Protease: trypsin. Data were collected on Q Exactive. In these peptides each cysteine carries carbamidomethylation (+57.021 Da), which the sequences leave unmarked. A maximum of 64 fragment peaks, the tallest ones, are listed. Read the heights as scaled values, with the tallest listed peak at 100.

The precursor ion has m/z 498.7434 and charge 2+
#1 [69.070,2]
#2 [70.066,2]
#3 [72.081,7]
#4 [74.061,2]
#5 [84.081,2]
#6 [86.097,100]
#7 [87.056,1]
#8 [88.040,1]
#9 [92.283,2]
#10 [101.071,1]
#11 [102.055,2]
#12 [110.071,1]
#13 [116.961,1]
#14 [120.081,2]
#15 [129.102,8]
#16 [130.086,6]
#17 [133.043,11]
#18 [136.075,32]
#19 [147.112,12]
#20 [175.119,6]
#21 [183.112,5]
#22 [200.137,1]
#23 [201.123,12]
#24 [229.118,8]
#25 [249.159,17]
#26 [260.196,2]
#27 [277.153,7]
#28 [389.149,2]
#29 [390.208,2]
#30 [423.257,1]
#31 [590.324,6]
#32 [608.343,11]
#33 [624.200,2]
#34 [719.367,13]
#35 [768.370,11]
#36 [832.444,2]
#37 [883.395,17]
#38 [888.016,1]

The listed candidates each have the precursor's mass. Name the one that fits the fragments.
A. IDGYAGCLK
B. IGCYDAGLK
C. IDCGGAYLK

IDCGGAYLK, candidate C.

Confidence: 90%
Lower-ranked matches: IDCGGAYIK | 5%
Peak assignments (top candidate):
147.11: y1
260.20: y2
423.26: y3
608.34: y6
768.37: y7
883.40: y8
229.12: b2
389.15: b3
129.10: y1-18
130.09: y1-17
201.12: a2
249.16: int YL-28
277.15: int YL
84.08: immonium K-17
86.10: immonium L/I
88.04: immonium D
133.04: immonium C(cam)
136.08: immonium Y